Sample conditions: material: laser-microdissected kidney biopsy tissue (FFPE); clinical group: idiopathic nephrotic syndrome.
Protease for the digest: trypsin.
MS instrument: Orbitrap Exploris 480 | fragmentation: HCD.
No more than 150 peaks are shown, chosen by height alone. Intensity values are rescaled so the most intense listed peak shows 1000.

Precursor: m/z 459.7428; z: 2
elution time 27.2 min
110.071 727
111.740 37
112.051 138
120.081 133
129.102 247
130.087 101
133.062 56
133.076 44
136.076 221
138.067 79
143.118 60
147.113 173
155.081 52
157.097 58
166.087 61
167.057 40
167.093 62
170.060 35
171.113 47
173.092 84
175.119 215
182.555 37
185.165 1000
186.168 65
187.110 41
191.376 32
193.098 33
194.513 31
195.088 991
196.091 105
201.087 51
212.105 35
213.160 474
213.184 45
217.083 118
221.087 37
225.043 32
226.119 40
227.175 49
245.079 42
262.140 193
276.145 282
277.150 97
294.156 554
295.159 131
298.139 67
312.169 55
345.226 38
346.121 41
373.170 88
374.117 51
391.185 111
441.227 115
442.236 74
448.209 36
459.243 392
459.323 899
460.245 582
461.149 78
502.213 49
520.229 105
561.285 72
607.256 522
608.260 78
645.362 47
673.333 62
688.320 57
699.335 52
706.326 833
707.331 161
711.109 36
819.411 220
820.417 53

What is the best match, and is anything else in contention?
- VLVSEEDK (0.99)

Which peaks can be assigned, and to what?
147.113 → y1
262.140 → y2
391.185 → y3
520.229 → y4
607.256 → y5
706.326 → y6
819.411 → y7
213.160 → b2
129.102 → y1-18
130.087 → y1-17
373.170 → y3-18
502.213 → y4-18
688.320 → y6-18
185.165 → a2
217.083 → int. SE
245.079 → int. ED
374.117 → int. EED
461.149 → int. SEED
186.168 → a2 M+1
608.260 → y5 M+1
707.331 → y6 M+1
820.417 → y7 M+1

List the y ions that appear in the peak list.
y1, y2, y3, y4, y5, y6 and y7.

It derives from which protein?
Fructose-1,6-bisphosphatase 1 (FBP1, P09467), residues 94 to 101.

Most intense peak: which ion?
The ion a2 accounts for m/z 185.165: the first 2 residues (VL), charge 1+, minus CO.